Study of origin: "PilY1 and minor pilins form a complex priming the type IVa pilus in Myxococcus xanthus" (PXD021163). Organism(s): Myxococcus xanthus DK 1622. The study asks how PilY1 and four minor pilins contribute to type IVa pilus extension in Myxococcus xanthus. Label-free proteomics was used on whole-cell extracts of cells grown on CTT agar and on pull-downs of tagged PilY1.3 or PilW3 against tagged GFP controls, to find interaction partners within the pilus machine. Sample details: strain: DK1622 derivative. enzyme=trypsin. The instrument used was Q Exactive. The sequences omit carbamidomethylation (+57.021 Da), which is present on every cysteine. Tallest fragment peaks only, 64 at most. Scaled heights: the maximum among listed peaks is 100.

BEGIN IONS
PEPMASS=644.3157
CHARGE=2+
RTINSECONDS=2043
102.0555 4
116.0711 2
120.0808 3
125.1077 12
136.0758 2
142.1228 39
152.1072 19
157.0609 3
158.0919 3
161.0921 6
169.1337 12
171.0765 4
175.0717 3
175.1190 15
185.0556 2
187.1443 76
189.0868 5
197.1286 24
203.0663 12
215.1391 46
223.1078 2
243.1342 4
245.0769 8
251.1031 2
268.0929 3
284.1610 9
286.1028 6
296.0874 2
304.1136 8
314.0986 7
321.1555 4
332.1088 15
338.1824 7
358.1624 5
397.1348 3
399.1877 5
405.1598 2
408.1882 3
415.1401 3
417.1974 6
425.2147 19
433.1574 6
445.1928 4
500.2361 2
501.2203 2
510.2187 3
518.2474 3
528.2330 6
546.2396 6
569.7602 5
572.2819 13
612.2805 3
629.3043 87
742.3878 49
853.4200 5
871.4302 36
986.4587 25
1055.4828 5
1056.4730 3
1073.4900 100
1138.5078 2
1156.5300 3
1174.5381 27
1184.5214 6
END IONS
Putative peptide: LTSDELGFSYR
Chance of being right: 0.99
Formula: C57H86N14O20
Monoisotopic mass: 1286.6143 Da
Precursor error: +2.0 ppm
Intensity explained: 85%
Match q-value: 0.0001
Protein match: Lipoprotein (MXAN_4900, Q1D2R6)
Species: Myxococcus xanthus
Residues whose order the peaks leave open: none
Fragment annotation:
* 175.1190 = y1
* 338.1824 = y2
* 425.2147 = y3
* 572.2819 = y4
* 629.3043 = y5
* 742.3878 = y6
* 871.4302 = y7
* 986.4587 = y8
* 1073.4900 = y9
* 1174.5381 = y10
* 215.1391 = b2
* 417.1974 = b4
* 546.2396 = b5
* 158.0919 = y1-NH3
* 321.1555 = y2-NH3
* 408.1882 = y3-NH3
* 612.2805 = y5-NH3
* 853.4200 = y7-H2O
* 1055.4828 = y9-H2O
* 1056.4730 = y9-NH3
* 1156.5300 = y10-H2O
* 197.1286 = b2-H2O
* 284.1610 = b3-H2O
* 399.1877 = b4-H2O
* 528.2330 = b5-H2O
* 187.1443 = a2
* 518.2474 = a5
* 161.0921 = int. TS-CO
* 171.0765 = int. TS-H2O
* 175.0717 = int. SD-CO
* 185.0556 = int. SD-H2O
* 189.0868 = int. TS
* 203.0663 = int. SD
* 223.1078 = int. SY-CO
* 243.1342 = int. EL
* 245.0769 = int. DE
* 251.1031 = int. SY
* 286.1028 = int. TSD-H2O
* 304.1136 = int. TSD
* 314.0986 = int. SDE-H2O
* 332.1088 = int. SDE
* 358.1624 = int. DEL
* 433.1574 = int. TSDE
* 445.1928 = int. SDEL
* 102.0555 = E immonium
* 120.0808 = F immonium
* 136.0758 = Y immonium